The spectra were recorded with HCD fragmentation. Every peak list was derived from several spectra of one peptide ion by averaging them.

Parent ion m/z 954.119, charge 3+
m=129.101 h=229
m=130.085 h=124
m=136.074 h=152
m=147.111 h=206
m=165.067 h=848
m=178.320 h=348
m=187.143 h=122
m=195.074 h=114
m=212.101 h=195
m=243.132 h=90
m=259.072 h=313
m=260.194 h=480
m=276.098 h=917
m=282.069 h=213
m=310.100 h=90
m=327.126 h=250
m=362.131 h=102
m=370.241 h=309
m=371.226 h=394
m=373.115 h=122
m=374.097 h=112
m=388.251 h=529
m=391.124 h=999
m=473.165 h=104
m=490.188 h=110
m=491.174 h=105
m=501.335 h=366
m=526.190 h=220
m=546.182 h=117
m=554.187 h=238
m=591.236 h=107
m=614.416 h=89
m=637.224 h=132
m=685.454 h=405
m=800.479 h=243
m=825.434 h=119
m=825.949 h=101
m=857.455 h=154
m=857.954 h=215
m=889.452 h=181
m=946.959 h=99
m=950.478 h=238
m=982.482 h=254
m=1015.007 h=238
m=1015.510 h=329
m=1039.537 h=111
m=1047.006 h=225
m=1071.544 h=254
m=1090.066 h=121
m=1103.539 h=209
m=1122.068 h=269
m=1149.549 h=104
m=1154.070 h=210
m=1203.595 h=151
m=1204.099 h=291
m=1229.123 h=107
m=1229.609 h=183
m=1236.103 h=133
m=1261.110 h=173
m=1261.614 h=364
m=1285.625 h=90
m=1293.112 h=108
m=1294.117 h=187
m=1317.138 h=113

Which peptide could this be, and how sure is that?
1. M[+15.9949]QDYTLEADEGRDM[+15.9949]M[+15.9949]LLDALIQLK [very high, 99%]

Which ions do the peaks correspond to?
129.101,y(1)-H2O+
130.085,y(1)-NH3+
136.074,immonium Y
147.111,y(1)+
212.101,b(2)-CH4SO+
243.132,internal-LE
259.072,b(2)-NH3+
260.194,y(2)+
276.098,b(2)+
327.126,b(3)-CH4SO+
370.241,y(3)-H2O+
371.226,y(3)-NH3+
373.115,b(3)-H2O+
374.097,b(3)-NH3+
388.251,y(3)+
391.124,b(3)+
490.188,b(4)-CH4SO+
501.335,y(4)+
526.190,a(4)+
554.187,b(4)+
591.236,b(5)-CH4SO+
614.416,y(5)+
637.224,b(5)-H2O+
685.454,y(6)+
800.479,y(7)+
857.455,y(15)-CH4SO++
857.954,y(15)-CH4SO++ M+1
889.452,y(15)++
946.959,y(16)++
950.478,y(17)-CH4SO++
982.482,y(17)++
1015.007,y(18)-CH4SO++
1015.510,y(18)-CH4SO++ M+1
1047.006,y(18)++
1071.544,y(19)-CH4SO++
1103.539,y(19)++
1122.068,y(20)-CH4SO++
1154.070,y(20)++
1261.110,y(22)-CH4SO++
1261.614,y(22)-CH4SO++ M+1
1293.112,y(22)++

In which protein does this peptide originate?
Succinate dehydrogenase iron-sulfur subunit (sdhB, P07014), residues 20 to 43.